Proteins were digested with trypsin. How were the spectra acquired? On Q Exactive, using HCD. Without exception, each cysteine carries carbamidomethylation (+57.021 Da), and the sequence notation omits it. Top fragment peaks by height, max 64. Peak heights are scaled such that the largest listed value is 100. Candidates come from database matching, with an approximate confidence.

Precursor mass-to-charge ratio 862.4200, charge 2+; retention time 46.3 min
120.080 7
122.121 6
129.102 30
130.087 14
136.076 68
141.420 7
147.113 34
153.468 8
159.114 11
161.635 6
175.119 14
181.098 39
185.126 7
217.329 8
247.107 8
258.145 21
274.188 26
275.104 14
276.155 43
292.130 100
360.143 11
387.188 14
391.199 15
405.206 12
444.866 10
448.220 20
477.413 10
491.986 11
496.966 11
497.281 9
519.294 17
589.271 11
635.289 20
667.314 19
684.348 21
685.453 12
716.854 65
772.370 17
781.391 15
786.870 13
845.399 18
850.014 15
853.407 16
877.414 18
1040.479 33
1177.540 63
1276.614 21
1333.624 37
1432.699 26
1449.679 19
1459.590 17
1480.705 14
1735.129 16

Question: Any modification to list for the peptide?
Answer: No.

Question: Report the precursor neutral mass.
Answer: 1722.825 Da, found by subtracting 1.00728 from the m/z and multiplying the difference by 2.

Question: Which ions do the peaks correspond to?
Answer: 129.102 = y1-18 | 130.087 = y1-17 | 136.076 = imm(Y) | 147.113 = y1 | 258.145 = y2-18 | 275.104 = b2-17 | 276.155 = y2 | 292.130 = b2 | 360.143 = internal TEE | 387.188 = y3-18 | 391.199 = b3 | 448.220 = b4 | 589.271 = y9^2 | 635.289 = y5 | 667.314 = y11^2 | 684.348 = b6 | 716.854 = y12^2 | 772.370 = y13-17^2 | 853.407 = prec-18^2 | 877.414 = y7 | 1040.479 = y8 | 1177.540 = y9 | 1276.614 = y10 | 1333.624 = y11 | 1432.699 = y12

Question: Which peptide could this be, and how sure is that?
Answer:
1) YQVGVHYELTEEEK, probability 99%

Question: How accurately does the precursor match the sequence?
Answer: The error is +8.9 ppm relative to the theoretical m/z of 862.4123.

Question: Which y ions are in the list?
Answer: y1, y2, y5, y7, y8, y9, y10, y11 and y12.

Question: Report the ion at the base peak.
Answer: mz=292.130; ion=b2; description=the first 2 residues (YQ), charge 1+

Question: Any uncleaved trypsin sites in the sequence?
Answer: No missed cleavages.